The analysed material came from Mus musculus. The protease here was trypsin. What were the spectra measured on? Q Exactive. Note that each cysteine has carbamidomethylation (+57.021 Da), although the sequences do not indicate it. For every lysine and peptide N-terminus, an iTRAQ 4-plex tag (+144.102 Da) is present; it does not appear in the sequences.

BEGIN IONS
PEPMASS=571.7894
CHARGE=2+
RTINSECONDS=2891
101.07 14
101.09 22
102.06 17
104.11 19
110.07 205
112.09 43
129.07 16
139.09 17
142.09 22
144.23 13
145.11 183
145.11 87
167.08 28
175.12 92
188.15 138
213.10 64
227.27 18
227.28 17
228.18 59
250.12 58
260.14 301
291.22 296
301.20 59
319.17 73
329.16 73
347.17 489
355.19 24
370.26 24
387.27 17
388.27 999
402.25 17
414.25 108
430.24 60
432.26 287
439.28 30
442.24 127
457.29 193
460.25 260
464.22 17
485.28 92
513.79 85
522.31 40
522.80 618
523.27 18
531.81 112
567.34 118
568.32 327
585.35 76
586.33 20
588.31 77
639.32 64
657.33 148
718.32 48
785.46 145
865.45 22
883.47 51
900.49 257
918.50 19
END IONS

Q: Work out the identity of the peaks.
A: [(291.22, "y1 +K"), (388.27, "y2 +P"), (260.14, "b1 +D"), (347.17, "b2 +S"), (460.25, "b3 +I"), (588.31, "b4 +Q"), (370.26, "y2-H2O"), (457.29, "y3-H3PO4"), (585.35, "y4-H3PO4"), (785.46, "y6-H3PO4"), (329.16, "b2-H2O"), (442.24, "b3-H2O"), (657.33, "b5-H3PO4"), (319.17, "a2"), (432.26, "a3"), (522.80, "p-H3PO4(2+)"), (101.07, "immonium Q"), (145.11, "cleaved tag")]

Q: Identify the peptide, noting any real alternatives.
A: {"DSIQS[Phospho]PK": "99%"}